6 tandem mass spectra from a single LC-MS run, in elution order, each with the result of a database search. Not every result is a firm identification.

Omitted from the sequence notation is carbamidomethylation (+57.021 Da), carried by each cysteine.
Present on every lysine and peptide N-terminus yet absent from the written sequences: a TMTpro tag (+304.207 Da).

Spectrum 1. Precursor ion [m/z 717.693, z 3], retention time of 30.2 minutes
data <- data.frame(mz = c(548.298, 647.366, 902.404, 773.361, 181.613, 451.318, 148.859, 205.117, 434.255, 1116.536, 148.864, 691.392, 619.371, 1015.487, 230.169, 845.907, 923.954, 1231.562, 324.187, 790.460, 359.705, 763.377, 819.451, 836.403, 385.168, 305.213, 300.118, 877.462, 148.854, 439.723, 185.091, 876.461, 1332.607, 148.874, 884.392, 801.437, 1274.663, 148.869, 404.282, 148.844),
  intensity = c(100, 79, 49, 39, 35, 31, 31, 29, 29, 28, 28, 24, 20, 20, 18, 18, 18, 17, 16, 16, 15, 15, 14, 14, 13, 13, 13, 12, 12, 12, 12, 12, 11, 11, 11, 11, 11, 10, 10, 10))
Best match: unassigned

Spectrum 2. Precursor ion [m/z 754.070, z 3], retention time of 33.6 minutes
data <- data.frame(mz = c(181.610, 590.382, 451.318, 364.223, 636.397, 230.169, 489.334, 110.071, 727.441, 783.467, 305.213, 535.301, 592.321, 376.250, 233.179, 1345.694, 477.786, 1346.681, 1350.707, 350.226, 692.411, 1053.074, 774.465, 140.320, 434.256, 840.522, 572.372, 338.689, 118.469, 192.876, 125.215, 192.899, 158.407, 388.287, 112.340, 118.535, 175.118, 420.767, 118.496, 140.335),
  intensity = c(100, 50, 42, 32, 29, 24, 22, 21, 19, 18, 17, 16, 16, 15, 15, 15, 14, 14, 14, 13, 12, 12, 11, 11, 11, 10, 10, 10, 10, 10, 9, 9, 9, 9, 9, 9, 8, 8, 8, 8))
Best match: AITHLNN[+0.9840]NFM[+15.9949]FGQK
Estimated probability: 85%
Close rivals: AITHLNNN[+0.9840]FM[+15.9949]FGQK 5%
Fragment annotation (best match): b3 at 590.38 | y1 at 451.32 | b4^2 at 364.22 | y3 at 636.40 | b2 at 489.33 | imm H at 110.07 | b4 at 727.44 | y4 at 783.47 | intact tag at 305.21 | b7^2 at 535.30 | b8^2 at 592.32 | b1 at 376.25 | b6^2 at 477.79 | b5 at 840.52 | b3-H2O at 572.37 | b5^2 at 420.77

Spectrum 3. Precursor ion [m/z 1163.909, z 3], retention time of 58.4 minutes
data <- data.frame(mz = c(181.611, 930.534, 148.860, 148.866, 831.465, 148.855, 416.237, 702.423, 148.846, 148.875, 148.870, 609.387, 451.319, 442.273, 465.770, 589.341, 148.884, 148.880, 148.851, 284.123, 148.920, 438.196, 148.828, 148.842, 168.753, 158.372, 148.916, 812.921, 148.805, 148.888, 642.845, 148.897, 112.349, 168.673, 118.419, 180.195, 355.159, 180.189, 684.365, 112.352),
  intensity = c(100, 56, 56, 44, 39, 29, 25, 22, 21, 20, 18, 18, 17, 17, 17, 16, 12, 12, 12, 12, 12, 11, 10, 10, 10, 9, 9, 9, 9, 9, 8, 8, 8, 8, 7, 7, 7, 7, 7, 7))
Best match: HFIEVPEGATWAEVTVCSCSSEVSAK picked at isotope +1
Estimated probability: 90%
Fragment annotation: b5 at 930.53 | b4 at 831.47 | b4^2 at 416.24 | b3 at 702.42 | y3 at 609.39 | y1 at 451.32 | b1 at 442.27 | b5^2 at 465.77 | b2 at 589.34 | internal-PEG at 284.12 | b12-H2O^2 at 812.92 | b9^2 at 642.85 | internal-PEGA at 355.16 | b10-H2O^2 at 684.37

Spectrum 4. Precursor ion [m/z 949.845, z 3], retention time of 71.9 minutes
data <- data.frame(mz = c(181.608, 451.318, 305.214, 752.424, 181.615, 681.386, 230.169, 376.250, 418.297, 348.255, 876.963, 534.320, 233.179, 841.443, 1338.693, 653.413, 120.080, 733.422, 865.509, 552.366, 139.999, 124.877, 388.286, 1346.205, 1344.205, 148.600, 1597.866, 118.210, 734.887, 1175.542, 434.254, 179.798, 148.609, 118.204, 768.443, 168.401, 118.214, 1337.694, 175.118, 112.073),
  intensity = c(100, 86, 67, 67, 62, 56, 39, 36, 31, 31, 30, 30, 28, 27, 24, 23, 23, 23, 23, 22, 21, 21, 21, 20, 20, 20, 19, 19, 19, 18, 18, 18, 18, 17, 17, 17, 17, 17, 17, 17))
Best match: ASAFALQEQPVVNAVIDDTTK plus a sodium ion in place of a proton (+21.982 Da), site not determined
Estimated probability: 90%
Fragment annotation: y1 at 451.32 | intact tag at 305.21 | b5 at 752.42 | b4 at 681.39 | b1 at 376.25 | a1 at 348.26 | b3 at 534.32 | y3 at 653.41 | imm F at 120.08 | b6 at 865.51 | y2 at 552.37 | y12 at 1597.87 | y4 at 768.44

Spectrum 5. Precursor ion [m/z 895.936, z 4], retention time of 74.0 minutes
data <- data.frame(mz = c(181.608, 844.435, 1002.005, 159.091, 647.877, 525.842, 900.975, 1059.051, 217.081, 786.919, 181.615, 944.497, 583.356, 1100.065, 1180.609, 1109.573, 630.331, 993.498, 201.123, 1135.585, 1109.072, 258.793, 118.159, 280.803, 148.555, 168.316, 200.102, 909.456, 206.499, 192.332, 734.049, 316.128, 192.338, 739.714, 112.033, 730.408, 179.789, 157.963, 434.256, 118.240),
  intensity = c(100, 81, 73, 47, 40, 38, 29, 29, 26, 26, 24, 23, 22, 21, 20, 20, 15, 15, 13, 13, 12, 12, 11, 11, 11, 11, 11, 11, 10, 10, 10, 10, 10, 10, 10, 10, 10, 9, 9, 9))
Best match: EALKDEYDDLSDLTAAQQETLSDWES
Estimated probability: 90%
Fragment annotation: b9^2 at 844.44 | b12^2 at 1002.01 | imm W at 159.09 | b6^2 at 647.88 | b4^2 at 525.84 | b10^2 at 900.98 | y2-H2O at 217.08 | b8^2 at 786.92 | b11^2 at 944.50 | b5^2 at 583.36 | b14-H2O^2 at 1100.07 | b14^2 isotope at 1109.57 | b12-NH3^2 at 993.50 | internal-LS at 201.12 | b15-H2O^2 at 1135.59 | b14^2 at 1109.07 | internal-AQ at 200.10 | internal-WE at 316.13 | b1 at 434.26

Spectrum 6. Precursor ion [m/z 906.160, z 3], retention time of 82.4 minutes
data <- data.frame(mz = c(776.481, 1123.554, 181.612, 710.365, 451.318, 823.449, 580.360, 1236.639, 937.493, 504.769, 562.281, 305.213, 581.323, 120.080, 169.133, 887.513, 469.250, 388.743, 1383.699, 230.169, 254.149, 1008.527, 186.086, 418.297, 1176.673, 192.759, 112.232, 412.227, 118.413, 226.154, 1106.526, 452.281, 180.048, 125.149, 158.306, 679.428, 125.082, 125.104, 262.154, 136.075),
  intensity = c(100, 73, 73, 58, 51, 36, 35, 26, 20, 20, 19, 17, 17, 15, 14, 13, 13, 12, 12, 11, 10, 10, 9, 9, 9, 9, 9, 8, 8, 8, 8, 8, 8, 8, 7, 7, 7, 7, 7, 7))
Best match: FEELNADLFRGTLEPVEK picked at isotope +1
Estimated probability: 90%
Fragment annotation: y4 at 776.48 | b7 at 1123.55 | b3 at 710.37 | y1 at 451.32 | b4 at 823.45 | y2 at 580.36 | b8 at 1236.64 | b5 at 937.49 | intact tag at 305.21 | b2 at 581.32 | imm F at 120.08 | y5-H2O at 887.51 | y4^2 at 388.74 | b9 at 1383.70 | b6 at 1008.53 | internal-NA at 186.09 | y8 at 1176.67 | b7-NH3 at 1106.53 | b1 at 452.28 | y3 at 679.43

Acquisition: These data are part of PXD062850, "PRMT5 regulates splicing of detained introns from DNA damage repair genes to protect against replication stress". Sampled organism(s): Homo sapiens. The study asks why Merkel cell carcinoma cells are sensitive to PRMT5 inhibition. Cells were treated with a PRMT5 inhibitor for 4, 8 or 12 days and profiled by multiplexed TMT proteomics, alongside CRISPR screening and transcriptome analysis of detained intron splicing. Recorded for this sample: material: Merkel cell carcinoma cells. Protein cleavage by trypsin. MS/MS on Orbitrap Eclipse, fragmentation by HCD.